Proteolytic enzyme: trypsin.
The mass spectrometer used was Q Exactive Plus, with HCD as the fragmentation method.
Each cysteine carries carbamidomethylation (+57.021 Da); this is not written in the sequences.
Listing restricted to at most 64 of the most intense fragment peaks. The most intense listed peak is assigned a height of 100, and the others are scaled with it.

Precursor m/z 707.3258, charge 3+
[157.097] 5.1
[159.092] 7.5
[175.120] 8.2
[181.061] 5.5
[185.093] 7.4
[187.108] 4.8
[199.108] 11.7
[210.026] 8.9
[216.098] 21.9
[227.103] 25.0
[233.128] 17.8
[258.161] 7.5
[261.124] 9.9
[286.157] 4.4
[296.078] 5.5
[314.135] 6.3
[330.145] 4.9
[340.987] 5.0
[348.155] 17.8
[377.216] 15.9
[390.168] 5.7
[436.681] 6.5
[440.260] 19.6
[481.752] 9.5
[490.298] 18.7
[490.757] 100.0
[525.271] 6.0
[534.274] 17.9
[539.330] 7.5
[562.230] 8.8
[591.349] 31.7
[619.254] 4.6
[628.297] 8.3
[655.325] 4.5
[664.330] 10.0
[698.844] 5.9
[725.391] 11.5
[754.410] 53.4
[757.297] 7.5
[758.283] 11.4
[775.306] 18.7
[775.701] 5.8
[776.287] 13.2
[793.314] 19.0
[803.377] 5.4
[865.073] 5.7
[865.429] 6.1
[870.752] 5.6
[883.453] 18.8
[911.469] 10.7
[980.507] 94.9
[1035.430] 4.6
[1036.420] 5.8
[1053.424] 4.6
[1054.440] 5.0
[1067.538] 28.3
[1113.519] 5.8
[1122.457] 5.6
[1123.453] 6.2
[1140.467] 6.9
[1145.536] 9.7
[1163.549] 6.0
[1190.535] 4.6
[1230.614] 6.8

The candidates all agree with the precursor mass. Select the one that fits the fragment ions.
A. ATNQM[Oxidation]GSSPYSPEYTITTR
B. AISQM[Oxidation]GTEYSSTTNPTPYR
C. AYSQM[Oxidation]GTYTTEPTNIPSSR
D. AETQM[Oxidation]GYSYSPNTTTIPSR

Pick A, ATNQM[Oxidation]GSSPYSPEYTITTR. Compare the matched b and y ions: 17 for A, 1 for B, 1 for C and 1 for D.

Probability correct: 99%
Fragment assignments:
157.097  int SP-CO
175.120  y1
185.093  int SP
199.108  int PE-CO
216.098  int TN
227.103  int PE
233.128  int PY-CO
258.161  y2-H2O
261.124  int PY
314.135  int SPE
330.145  int SPY-H2O
348.155  int SPY
377.216  y3
390.168  int PEY
481.752  y8-H2O++
490.298  y4
490.757  y8++
525.271  y9-H2O++
534.274  y9++
562.230  b5
591.349  y5
619.254  b6
655.325  y11-H2O++
664.330  y11++
698.844  y12-H2O++
754.410  y6
775.306  b8-H2O
776.287  b8-NH3
793.314  b8
883.453  y7
980.507  y8
1035.430  b10-H2O
1053.424  b10
1067.538  y9
1122.457  b11-H2O
1123.453  b11-H2O isotope
1140.467  b11
1230.614  y10